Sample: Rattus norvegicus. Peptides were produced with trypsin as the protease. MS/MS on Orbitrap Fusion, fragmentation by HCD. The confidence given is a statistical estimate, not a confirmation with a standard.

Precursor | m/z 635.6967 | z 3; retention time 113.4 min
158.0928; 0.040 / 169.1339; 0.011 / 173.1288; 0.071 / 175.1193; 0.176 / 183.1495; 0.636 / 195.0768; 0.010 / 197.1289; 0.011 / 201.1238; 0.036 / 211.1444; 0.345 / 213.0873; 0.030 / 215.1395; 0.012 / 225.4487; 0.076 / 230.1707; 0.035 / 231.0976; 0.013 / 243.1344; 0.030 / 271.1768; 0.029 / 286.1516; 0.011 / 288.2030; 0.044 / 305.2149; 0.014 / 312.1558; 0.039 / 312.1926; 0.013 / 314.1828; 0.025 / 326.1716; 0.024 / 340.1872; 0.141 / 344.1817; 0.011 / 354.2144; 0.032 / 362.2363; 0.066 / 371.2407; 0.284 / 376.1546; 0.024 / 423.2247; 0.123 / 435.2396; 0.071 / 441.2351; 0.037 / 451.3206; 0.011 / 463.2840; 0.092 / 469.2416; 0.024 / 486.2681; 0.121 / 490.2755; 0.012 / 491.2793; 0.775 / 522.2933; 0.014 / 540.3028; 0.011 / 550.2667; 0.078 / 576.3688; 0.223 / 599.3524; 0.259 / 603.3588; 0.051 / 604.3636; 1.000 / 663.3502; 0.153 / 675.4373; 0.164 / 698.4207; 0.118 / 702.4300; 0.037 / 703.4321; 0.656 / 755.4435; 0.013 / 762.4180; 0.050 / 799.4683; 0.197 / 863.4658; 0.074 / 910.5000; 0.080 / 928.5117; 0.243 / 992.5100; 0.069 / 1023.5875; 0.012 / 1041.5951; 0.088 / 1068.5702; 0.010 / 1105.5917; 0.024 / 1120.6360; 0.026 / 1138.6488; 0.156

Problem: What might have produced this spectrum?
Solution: [+304.2071]-GELVPLETVLDM[+15.9949]LR (prob. 0.99)

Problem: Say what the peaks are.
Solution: 604.3636 = b3; 491.2793 = b2; 703.4321 = b4; 183.1495 = int. PL-CO; 211.1444 = int. PL; 371.2407 = y3-CH4SO; 599.3524 = y5-CH4SO; 928.5117 = y8-CH4SO; 576.3688 = a3; 799.4683 = y7-CH4SO; 175.1193 = y1; 675.4373 = a4; 1138.6488 = y10-CH4SO; 663.3502 = y5; 340.1872 = int. PLE; 486.2681 = y4-CH4SO; 698.4207 = y6-CH4SO; 463.2840 = a2; 1041.5951 = y9-CH4SO; 550.2667 = y4; 863.4658 = y7; 435.2396 = y3; 173.1288 = int. TV-CO; 992.5100 = y8; 362.2363 = b1; 762.4180 = y6; 288.2030 = y2; 158.0928 = y1-NH3; 441.2351 = int. PLET; 201.1238 = int. TV; 243.1344 = int. EL; 213.0873 = int. ET-H2O; 271.1768 = y2-NH3; 1105.5917 = y9; 326.1716 = int. LET-H2O; 376.1546 = int. LDM[+15.9949]; 305.2149 = cleaved tag; 231.0976 = int. ET; 215.1395 = int. EL-CO; 169.1339 = int. VP-CO; 197.1289 = int. VP; 540.3028 = int. PLETV; 344.1817 = int. LET

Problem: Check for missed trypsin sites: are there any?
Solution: None.

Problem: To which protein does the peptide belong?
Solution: Adenylate kinase isoenzyme 1 (Ak1, P39069), residues 64 to 77; number of other genes with the same peptide: 1.

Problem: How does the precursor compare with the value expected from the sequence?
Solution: From the calculated m/z, 635.6944, an error of +3.6 ppm follows.

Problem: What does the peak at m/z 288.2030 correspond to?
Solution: The peak at m/z 288.2030 is assigned to y2, which represents the last 2 residues (LR), charge 1+.